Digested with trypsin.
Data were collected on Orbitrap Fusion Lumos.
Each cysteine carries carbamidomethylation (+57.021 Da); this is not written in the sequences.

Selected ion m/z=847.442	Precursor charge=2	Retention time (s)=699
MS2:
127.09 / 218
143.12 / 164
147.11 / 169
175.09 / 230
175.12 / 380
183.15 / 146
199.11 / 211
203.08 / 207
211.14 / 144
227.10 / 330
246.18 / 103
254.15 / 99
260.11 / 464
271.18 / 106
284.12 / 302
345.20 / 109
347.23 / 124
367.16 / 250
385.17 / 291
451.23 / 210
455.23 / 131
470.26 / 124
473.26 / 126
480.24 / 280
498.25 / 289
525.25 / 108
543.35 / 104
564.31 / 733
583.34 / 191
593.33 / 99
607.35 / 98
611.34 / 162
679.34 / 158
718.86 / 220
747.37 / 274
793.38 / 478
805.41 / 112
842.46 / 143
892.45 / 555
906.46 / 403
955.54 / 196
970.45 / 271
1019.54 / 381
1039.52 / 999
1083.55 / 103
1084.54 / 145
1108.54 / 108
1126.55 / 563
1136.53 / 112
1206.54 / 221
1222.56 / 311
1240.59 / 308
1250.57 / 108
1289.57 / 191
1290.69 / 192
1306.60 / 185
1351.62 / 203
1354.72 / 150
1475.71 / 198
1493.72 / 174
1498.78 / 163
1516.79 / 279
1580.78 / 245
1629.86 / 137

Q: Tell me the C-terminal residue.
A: K = lysine.

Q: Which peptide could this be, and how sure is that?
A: IPEGTILTM(+15.99)DM(+15.99)LTVK
Confidence: 0.99

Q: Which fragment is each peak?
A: y(1) = 147.11, a(2) = 183.15, b(2) = 211.14, y(2) = 246.18, y(3) = 347.23, a(5) = 470.26, b(5)-H2O = 480.24, b(5) = 498.25, y(5)-CH4SO = 543.35, a(6) = 583.34, b(6)-H2O = 593.33, y(5) = 607.35, b(6) = 611.34, y(7)-CH4SO = 805.41, y(8)-CH4SO = 906.46, y(8) = 970.45, y(9)-CH4SO = 1019.54, y(9) = 1083.55, y(14)-CH4SO = 1516.79, y(14) = 1580.78

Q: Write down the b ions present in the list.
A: b2, b5 and b6.

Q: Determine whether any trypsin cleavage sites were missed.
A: None.

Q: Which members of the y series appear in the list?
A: y1, y2, y3, y5, y8, y9 and y14.